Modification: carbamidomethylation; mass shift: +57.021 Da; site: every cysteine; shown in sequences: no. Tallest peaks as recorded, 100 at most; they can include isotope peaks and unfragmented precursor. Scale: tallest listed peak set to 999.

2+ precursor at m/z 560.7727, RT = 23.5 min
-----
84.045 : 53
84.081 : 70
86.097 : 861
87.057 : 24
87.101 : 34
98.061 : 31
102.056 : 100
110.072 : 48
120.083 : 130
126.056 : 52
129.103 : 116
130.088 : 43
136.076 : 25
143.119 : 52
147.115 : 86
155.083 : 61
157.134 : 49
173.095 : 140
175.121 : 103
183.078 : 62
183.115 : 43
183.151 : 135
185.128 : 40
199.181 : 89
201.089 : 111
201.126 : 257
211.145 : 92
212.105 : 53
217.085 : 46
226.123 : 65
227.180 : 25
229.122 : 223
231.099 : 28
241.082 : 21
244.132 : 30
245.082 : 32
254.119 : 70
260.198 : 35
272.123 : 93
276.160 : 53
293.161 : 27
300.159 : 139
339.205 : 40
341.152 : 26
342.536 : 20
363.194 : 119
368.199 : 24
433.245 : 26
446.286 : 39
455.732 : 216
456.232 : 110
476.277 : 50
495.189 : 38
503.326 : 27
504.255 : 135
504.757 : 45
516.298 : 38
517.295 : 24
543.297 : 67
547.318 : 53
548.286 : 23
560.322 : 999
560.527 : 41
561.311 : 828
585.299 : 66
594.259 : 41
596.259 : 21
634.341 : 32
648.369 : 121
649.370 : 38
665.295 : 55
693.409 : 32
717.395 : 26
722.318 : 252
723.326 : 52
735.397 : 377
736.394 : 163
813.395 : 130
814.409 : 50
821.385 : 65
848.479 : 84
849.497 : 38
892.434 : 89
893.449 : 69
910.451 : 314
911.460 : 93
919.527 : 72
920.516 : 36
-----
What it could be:
  DIAVGAVCCR, 99%
Theoretical neutral mass: 1119.5165 Da; Explained intensity: 24%; Cleavages seen: 7 of 9; From protein: N-alpha-acetyltransferase 50 (NAA50, Q9GZZ1); Protein's organism: Homo sapiens; Termini: one end was not made by the enzyme
Fragment assignments:
86.097,immonium L/I
87.101,immonium L/I M+1
175.121,y1+
201.126,a2+
229.122,b2+
300.159,b3+
495.189,y3+
594.259,y4+
665.295,y5+
722.318,y6+
723.326,y6+ M+1
821.385,y7+
892.434,y8+

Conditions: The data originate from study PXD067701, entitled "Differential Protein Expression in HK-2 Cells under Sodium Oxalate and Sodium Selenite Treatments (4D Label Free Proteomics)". The biological source of the sample is Homo sapiens. Sample details: strain: HK-2; material: cells. For digestion, trypsin was used. How were the spectra acquired? On Q Exactive, using HCD.